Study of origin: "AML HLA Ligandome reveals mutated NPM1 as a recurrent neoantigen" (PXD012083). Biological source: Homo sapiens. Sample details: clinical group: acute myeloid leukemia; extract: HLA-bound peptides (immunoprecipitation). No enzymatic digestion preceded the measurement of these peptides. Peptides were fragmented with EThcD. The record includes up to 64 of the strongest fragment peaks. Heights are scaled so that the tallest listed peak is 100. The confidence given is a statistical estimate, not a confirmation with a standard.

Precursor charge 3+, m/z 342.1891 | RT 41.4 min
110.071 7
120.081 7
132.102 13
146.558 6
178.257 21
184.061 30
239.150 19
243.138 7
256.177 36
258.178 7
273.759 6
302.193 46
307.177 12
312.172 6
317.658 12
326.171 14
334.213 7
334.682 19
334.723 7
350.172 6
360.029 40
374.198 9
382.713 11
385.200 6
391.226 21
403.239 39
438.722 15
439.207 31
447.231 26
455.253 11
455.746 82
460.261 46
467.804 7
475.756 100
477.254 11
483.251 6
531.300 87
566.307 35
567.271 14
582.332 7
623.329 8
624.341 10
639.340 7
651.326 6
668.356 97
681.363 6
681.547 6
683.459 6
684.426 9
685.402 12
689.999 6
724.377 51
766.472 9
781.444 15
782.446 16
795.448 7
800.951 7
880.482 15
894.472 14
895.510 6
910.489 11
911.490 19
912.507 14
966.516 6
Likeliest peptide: QRTGAHLEL
ID confidence: near certain
Modified residues: none
Elemental formula: C43H73N15O14
Mass error: -0.7 ppm
Explained intensity: 57%
Cleavages seen: 8 of 8
Source protein: Vigilin (HDLBP, Q00341)
Residues: 109-117
Protein's organism: Homo sapiens
Precursor neutral mass: 1023.545 Da
Matched peaks: H immonium (110.071); y1 (132.102); y2-H2O (243.138); c2 (302.193); z6^2 (312.172); b6-NH3^2 (317.658); b6^2 (326.171); c6^2 (334.682); b7-NH3^2 (374.198); b7^2 (382.713); c7^2 (391.226); c3 (403.239); b8-NH3^2 (438.722); b8^2 (447.231); c8^2 (455.746); c4 (460.261); c5 (531.300); z5 (566.307); y5 (582.332); z6 (623.329); y6 (639.340); b6 (651.326); c6 (668.356); z7 (724.377); c7 (781.444); z8 (880.482); c8 (910.489)